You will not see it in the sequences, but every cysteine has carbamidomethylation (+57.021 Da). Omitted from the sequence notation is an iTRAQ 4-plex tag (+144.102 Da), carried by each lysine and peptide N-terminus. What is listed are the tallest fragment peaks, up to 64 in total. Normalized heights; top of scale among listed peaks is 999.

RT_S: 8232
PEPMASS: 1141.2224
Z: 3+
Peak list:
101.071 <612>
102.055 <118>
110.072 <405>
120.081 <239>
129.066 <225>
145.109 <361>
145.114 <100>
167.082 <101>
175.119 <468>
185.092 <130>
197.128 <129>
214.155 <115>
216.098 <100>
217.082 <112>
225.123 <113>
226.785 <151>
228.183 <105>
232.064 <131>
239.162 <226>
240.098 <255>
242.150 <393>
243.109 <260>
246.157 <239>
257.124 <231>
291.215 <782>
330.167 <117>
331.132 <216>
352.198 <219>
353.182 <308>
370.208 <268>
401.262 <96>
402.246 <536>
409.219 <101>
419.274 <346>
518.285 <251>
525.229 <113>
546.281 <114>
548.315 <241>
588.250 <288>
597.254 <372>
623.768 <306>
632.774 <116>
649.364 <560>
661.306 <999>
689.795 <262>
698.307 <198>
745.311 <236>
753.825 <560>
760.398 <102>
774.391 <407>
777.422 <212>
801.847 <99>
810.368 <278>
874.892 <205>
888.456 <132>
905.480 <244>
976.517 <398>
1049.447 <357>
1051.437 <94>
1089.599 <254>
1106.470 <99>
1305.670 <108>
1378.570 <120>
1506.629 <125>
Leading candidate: TYHDLCDGSANQLQQLQSELAQQTEQK
Confidence: firm
Alternative assignments: none close
Formula: C137[13C]6H229N41[15N]2O52S
Calculated mass: 3420.6459 Da
Explained intensity: 78%
Bonds covered: 21 of 26
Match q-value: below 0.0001
Measured neutral mass: 3420.645 Da
Order not fixed by the main ion series: C6-D7, Q14-Q17, S18-E19
Fragment matches: {"291.22": "y1", "419.27": "y2", "548.32": "y3", "649.36": "y4", "777.42": "y5", "905.48": "y6", "976.52": "y7", "1089.60": "y8", "1305.67": "y10", "246.16": "b1", "409.22": "b2", "546.28": "b3", "661.31": "b4", "774.39": "b5", "1049.45": "b7", "525.23": "b7++", "1106.47": "b8", "597.25": "b9++", "632.77": "b10++", "1378.57": "b11", "689.80": "b11++", "1506.63": "b12", "753.83": "b12++", "810.37": "b13++", "401.26": "y2-H2O", "402.25": "y2-NH3", "760.40": "y5-NH3", "888.46": "y6-NH3", "588.25": "b9-H2O++", "623.77": "b10-H2O++", "745.31": "b12-NH3++", "801.85": "b13-NH3++", "518.29": "a3", "214.16": "internal-QL-CO", "216.10": "internal-QS", "217.08": "internal-SE", "242.15": "internal-QL", "243.11": "internal-NQ", "257.12": "internal-QQ", "330.17": "internal-SEL", "370.21": "internal-QLQ", "101.07": "immonium Q", "102.06": "immonium E", "110.07": "immonium H", "145.11": "cleaved tag"}

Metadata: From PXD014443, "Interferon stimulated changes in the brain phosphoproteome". The biological source of the sample is Mus musculus. Conditions of this sample: material: primary astrocytes; extract: singly phosphorylated peptides; fraction: 2. Protease for the digest: trypsin. Spectra from Q Exactive.